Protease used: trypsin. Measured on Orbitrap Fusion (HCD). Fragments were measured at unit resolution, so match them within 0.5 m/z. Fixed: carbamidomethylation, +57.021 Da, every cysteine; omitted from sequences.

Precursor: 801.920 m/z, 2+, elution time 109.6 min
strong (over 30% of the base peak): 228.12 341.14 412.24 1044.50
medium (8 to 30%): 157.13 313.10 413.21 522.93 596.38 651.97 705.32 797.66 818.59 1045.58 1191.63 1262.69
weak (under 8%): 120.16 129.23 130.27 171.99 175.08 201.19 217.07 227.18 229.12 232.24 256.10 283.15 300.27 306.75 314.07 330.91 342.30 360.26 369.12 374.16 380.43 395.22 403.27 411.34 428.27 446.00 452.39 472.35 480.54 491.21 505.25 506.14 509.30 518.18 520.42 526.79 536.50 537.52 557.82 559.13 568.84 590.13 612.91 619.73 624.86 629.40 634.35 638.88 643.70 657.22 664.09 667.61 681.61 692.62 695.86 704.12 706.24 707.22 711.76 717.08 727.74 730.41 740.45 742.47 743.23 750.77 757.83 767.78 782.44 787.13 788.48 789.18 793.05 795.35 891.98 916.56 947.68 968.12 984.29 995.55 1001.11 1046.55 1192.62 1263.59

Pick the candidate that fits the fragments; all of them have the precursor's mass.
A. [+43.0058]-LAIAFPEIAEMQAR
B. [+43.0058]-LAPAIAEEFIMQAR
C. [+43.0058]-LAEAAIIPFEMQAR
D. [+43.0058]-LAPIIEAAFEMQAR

Answer: A, [+43.0058]-LAIAFPEIAEMQAR. For the b and y ions, the match counts are 17 for A, 6 for B, 7 for C and 7 for D.

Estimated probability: 90%
Peaks accounted for: {"175.08": "y1", "374.16": "y3", "505.25": "y4", "634.35": "y5", "705.32": "y6", "818.59": "y7", "1044.50": "y9", "522.93": "y9(2+)", "1191.63": "y10", "596.38": "y10(2+)", "1262.69": "y11", "157.13": "b1", "228.12": "b2", "341.14": "b3", "412.24": "b4", "313.10": "a3", "120.16": "imm F", "413.21": "b4 isotope", "706.24": "y6 isotope", "1045.58": "y9 isotope", "1192.62": "y10 isotope", "1263.59": "y11 isotope"}